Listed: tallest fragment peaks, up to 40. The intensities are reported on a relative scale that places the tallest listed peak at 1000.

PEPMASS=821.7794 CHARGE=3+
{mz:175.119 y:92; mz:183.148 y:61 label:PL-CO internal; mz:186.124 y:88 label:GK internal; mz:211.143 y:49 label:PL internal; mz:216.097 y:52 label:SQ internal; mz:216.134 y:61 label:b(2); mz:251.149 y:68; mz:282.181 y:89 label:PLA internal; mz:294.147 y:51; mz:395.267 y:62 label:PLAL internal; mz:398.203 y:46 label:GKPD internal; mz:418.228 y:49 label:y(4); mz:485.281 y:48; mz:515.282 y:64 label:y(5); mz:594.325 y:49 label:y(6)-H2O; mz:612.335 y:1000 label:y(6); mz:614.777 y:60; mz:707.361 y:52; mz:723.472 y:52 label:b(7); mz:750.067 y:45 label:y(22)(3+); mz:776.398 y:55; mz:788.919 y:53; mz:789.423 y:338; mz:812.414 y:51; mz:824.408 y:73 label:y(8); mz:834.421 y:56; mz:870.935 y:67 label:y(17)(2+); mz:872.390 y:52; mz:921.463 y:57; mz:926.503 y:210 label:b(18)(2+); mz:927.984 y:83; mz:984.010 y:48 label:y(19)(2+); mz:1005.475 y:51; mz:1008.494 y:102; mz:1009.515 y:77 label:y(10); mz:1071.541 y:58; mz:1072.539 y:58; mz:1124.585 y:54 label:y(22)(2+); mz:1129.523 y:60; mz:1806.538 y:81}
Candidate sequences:
1. KSPLALLAQTCSQIGKPDPPPSSK (90%)
Modified residues: none
Calculated monoisotopic mass: 2462.3203 Da
Precursor error: -1.6 ppm
Share of listed intensity explained: 60%
Cleavages seen: 8 of 23
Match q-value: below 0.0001
Source protein: Zinc finger protein 703 (ZNF703, Q9H7S9)
Neutral mass: 2462.316 Da
Residues the ladder does not order: K1-S2, P3-A5, A8-I14, G15-K16, P17-D18, P21-K24

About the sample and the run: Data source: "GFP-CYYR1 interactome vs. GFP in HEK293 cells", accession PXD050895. The sample originates from Homo sapiens. Experimental condition: strain: HEK293; material: cell lysate; extract: GFP-Trap affinity pull-down. The enzyme used for digestion was trypsin. Instrument used: Q Exactive HF-X. Fragmentation used: HCD.